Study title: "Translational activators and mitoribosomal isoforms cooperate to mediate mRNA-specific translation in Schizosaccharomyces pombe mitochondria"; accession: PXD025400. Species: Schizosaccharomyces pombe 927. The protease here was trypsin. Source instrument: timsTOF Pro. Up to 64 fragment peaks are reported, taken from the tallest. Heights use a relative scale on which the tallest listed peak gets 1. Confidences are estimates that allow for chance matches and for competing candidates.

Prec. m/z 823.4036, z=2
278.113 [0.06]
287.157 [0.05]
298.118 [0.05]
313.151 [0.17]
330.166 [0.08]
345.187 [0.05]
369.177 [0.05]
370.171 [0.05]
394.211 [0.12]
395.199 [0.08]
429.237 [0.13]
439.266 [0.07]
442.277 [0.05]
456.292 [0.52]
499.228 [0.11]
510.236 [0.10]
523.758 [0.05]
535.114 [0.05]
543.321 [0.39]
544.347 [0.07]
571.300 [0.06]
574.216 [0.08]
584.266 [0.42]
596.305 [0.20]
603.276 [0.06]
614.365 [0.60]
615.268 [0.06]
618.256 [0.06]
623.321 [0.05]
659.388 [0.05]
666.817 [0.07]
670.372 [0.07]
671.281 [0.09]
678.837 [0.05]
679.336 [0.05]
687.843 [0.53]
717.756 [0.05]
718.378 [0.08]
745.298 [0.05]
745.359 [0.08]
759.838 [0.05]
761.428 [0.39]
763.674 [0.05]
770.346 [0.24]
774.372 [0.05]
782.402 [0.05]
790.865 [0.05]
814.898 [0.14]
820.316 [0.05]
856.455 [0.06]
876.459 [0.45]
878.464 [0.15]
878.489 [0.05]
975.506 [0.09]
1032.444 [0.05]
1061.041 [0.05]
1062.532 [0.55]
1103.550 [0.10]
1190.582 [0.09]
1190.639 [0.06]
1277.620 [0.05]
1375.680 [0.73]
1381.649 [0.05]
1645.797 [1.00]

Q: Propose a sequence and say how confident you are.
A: VGDPSQWDFASPALR - 99%

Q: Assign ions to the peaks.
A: 313.151: int(PSQ); 369.177: b4; 439.266: y4-NH3; 456.292: y4; 499.228: int(PSQW); 543.321: y5; 584.266: b6; 614.365: y6; 678.837: y12-H2O++; 679.336: y12-NH3++; 687.843: y12++; 745.359: y13++; 761.428: y7; 770.346: b7; 814.898: parent-NH3++; 876.459: y8; 1032.444: b9; 1062.532: y9; 1190.582: y10; 1277.620: y11; 1645.797: parent
Probably co-isolated: TEVVLQWANIESQK (2+), giving 330.166: b3; 429.237: b4; 670.372: b6; 856.455: b7; 1103.550: y9